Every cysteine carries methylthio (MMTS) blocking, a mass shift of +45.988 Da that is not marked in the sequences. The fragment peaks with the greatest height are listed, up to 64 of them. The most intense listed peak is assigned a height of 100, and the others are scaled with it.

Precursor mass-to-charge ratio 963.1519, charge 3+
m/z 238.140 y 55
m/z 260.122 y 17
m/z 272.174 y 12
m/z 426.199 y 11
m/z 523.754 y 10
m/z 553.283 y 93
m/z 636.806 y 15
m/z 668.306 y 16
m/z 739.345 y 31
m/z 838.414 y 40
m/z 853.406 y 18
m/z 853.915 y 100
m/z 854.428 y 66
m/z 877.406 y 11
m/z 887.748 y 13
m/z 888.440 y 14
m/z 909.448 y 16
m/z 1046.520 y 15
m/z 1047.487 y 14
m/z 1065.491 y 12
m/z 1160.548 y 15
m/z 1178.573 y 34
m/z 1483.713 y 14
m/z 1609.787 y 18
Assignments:
  553.283 y5
  838.414 y8
  739.345 y7
  668.306 y6
  909.448 y9
  636.806 y12 2+
  1046.520 y10
  1483.713 y14
  523.754 y10 2+
First choice: IIPPYGIDAYTSIPNPEHAVAN(+0.98)GPSHR (90%)
Modifications: deamidation on N22; Precursor error: +1.3 ppm; Matched intensity: 38%; Cleavages seen: 8 of 26; Species: Saccharomyces cerevisiae; Order taken from the database: I1-I13, P14-N15, P16-E17, G23-R27

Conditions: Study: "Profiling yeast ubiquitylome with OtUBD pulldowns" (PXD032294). The biological material was derived from Saccharomyces cerevisiae. The sample: material: whole cell lysate, affinity pulldown eluate; medium: YPD; time: mid-exponential phase. The peptides come from proteins digested with trypsin. Instrument of acquisition: Q Exactive.